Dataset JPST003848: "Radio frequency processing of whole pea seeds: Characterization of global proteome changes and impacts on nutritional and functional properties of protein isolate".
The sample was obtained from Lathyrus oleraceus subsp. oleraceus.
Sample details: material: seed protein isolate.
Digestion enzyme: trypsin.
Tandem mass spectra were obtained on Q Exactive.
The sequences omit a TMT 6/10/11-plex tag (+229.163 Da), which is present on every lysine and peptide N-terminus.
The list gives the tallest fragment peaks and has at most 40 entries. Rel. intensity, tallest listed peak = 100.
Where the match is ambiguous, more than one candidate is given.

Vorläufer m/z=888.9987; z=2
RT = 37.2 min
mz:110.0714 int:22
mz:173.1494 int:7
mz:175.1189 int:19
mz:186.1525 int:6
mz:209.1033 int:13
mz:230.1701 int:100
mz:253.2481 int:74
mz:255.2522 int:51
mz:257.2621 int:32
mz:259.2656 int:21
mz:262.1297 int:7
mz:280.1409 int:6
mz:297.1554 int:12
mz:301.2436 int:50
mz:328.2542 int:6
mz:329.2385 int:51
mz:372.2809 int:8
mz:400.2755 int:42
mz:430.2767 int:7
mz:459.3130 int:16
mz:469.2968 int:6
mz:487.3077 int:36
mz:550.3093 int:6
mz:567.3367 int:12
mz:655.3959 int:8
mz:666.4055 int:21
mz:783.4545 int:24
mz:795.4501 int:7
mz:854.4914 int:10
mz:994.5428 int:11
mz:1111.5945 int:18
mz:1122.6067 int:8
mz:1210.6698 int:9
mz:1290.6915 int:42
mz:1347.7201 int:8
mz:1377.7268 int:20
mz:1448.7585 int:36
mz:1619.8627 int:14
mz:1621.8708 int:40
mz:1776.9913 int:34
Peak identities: 175.12 is y1 +R, 430.28 is y4 +AAL, 567.34 is y5 +H, 666.41 is y6 +V, 795.45 is y7 +E, 994.54 is y9 +AQ, 1122.61 is y10 +Q, 1290.69 is y12 +PA, 1377.73 is y13 +S, 1448.76 is y14 +A, 329.24 is b1 +V, 400.28 is b2 +A, 487.31 is b3 +S, 655.40 is b5 +PA, 783.45 is b6 +Q, 854.49 is b7 +A, 1111.59 is b9 +QE, 1210.67 is b10 +V, 1347.72 is b11 +H, 550.31 is y5-NH3, 469.30 is b3-H2O, 301.24 is a1, 372.28 is a2, 459.31 is a3, 1776.99 is prec, 209.10 is int. HA, 280.14 is int. HAA, 297.16 is int. PAQ, 110.07 is H immonium, 230.17 is intact tag
Possible peptides:
1. VASPAQAQEVHAALR (confidence 99%)
Calculated mass: 1775.9845 Da
Precursor error: -0.9 ppm
Matched intensity: 72%
Backbone bonds with an ion: 11 of 14
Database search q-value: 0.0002
Precursor neutral mass: 1775.983 Da
Order not fixed by the main ion series: P4-A5, A12-L14